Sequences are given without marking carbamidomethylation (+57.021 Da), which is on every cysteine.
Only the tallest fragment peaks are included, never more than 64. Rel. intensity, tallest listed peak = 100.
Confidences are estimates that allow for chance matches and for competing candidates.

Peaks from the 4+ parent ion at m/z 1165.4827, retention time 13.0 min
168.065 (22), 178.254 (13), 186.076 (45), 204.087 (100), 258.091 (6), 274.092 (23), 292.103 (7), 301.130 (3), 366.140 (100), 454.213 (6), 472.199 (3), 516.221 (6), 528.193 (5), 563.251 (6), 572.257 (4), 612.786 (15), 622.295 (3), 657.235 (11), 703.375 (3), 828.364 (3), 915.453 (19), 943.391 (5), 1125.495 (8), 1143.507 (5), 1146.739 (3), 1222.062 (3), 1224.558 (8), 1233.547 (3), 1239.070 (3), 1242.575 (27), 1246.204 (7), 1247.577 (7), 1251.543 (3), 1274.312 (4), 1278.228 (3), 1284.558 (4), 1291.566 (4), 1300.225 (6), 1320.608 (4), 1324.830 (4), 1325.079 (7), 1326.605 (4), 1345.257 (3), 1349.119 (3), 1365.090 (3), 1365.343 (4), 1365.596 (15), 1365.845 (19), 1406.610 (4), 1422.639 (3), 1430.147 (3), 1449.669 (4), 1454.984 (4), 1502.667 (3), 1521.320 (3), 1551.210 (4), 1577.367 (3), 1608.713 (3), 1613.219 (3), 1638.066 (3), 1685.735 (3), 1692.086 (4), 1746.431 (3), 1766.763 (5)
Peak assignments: no assignments
Hits: no reliable match

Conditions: This sample is of Homo sapiens origin. Recorded for this sample: run type: pooled QC. The digesting enzyme was trypsin. Measured on Orbitrap Fusion Lumos (HCD).